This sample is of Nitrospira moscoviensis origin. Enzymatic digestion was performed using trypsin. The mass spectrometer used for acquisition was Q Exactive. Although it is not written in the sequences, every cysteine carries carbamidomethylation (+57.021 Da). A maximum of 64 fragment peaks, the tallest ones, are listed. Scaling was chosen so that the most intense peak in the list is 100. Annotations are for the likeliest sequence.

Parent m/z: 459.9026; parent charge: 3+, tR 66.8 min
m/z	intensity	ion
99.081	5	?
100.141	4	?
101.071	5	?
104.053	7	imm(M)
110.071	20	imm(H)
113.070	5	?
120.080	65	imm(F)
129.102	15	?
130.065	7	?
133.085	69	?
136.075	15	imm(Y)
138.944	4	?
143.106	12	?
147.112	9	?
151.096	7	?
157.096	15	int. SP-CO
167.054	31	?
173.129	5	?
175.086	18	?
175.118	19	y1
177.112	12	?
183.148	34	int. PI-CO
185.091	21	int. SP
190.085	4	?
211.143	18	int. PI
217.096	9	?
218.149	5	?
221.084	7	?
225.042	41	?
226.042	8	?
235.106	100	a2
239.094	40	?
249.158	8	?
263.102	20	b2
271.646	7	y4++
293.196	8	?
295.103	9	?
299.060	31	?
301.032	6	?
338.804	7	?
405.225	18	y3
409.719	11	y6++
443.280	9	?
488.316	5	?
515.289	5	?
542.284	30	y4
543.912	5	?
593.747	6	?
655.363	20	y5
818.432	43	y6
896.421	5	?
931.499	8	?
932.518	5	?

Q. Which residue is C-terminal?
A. Residue: arginine (R).

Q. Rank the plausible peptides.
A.
#1 DFSPIYIHMVR	almost certain

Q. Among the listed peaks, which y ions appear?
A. y1, y3, y4, y5 and y6.

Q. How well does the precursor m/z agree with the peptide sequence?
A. The theoretical value, m/z 459.9043, yields a relative error of -3.7 ppm.

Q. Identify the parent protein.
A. General secretion pathway protein F (gspF, A0A0K2GC48), residues 133 to 143.